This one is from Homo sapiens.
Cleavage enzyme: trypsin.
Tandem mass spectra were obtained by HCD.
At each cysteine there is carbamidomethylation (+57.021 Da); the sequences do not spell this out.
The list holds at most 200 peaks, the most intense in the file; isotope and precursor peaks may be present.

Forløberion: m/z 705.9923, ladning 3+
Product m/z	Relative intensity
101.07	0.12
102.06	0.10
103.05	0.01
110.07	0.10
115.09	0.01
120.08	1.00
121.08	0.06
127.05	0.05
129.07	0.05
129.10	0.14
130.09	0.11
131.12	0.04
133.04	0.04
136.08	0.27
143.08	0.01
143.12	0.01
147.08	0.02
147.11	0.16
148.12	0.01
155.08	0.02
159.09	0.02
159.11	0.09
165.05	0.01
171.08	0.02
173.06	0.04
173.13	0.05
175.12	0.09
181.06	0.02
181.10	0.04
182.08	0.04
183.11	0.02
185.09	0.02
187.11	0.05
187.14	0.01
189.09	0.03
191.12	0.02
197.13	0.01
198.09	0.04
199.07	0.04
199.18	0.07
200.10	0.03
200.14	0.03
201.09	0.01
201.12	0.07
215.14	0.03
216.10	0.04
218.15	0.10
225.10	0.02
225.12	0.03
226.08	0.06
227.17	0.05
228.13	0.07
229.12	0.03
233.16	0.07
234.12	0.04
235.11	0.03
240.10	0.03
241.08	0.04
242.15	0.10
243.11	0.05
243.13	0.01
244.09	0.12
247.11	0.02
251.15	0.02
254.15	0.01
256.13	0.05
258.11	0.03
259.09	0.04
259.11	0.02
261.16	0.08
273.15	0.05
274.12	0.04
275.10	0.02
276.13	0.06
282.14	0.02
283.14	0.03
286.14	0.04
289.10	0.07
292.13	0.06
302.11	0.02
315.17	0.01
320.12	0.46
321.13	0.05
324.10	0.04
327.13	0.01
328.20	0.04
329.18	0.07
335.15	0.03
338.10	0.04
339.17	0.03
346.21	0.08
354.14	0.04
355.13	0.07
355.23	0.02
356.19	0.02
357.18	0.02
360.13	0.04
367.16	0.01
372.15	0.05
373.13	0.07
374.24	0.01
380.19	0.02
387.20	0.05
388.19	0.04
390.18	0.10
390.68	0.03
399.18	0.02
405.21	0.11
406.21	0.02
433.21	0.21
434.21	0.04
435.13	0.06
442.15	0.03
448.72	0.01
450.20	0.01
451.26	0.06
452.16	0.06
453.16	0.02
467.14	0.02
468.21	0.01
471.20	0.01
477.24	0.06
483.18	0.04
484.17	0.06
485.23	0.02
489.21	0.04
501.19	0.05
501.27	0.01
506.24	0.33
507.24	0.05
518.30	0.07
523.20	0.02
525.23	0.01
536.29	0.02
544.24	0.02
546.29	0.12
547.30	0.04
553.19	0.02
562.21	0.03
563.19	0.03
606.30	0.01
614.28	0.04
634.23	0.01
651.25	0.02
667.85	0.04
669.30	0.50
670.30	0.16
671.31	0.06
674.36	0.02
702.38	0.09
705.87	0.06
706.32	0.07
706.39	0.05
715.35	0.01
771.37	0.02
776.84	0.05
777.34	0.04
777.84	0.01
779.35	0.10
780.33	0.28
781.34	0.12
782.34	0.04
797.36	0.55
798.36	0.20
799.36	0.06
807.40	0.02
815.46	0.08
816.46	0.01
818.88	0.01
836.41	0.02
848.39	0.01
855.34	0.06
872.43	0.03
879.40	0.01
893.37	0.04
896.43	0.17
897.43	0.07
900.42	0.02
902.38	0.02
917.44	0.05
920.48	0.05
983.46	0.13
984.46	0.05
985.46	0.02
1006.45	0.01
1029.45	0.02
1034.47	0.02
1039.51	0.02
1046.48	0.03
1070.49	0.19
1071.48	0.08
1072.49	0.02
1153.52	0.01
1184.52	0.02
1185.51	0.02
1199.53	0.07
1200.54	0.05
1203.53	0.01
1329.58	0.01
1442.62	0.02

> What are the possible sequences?
* GDFLLQNEESSVQYCQAK	confident

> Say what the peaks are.
101.07  Q immonium
102.06  E immonium
120.08  F immonium
121.08  F immonium M+1
129.10  y1-18
130.09  y1-17
133.04  C(cam) immonium
136.08  Y immonium
147.11  y1
148.12  y1 M+1
159.11  int(SV-28)
173.06  b2
187.11  int(SV)
199.18  int(LL-28)
200.10  int(QA)
200.14  y2-18
201.12  y2-17
216.10  int(NE-28)
218.15  y2
226.08  int(NE-18)
227.17  int(LL)
228.13  int(VQ)
233.16  int(FL-28)
241.08  int(EE-18)
242.15  int(LQ)
243.11  int(QN)
244.09  int(NE)
259.09  int(EE)
261.16  int(FL)
289.10  int(CQ)
292.13  a3
302.11  b3-18
315.17  int(SVQ)
320.12  b3
321.13  b3 M+1
324.10  int(YC)
328.20  y3-18
329.18  y3-17
335.15  y5(2+)
346.21  y3
354.14  int(QNE-18)
355.13  int(NEE-18)
355.23  int(LLQ)
356.19  int(LQN)
360.13  int(CQA)
372.15  int(QNE)
373.13  int(NEE)
374.24  int(FLL)
399.18  y6(2+)
405.21  a4
406.21  a4 M+1
433.21  b4
434.21  b4 M+1
448.72  y7(2+)
452.16  int(QYC)
453.16  int(QYC) M+1
485.23  int(LQNE)
489.21  y4-17
501.19  int(QNEE)
506.24  y4
507.24  y4 M+1
518.30  a5
523.20  int(YCQA)
546.29  b5
547.30  b5 M+1
669.30  y5
670.30  y5 M+1
671.31  y5 M+2
771.37  b7-17
776.84  y13-18(2+)
777.34  y13-18(2+) M+1
777.84  y13-18(2+) M+2
780.33  y6-17
781.34  y6-17 M+1
782.34  y6-17 M+2
797.36  y6
798.36  y6 M+1
799.36  y6 M+2
879.40  y7-17
896.43  y7
897.43  y7 M+1
900.42  b8-17
917.44  b8
983.46  y8
984.46  y8 M+1
985.46  y8 M+2
1029.45  b9-17
1046.48  b9
1070.49  y9
1071.48  y9 M+1
1072.49  y9 M+2
1199.53  y10
1200.54  y10 M+1
1442.62  y12

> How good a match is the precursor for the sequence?
The theoretical value, m/z 705.9932, yields a relative error of -1.3 ppm.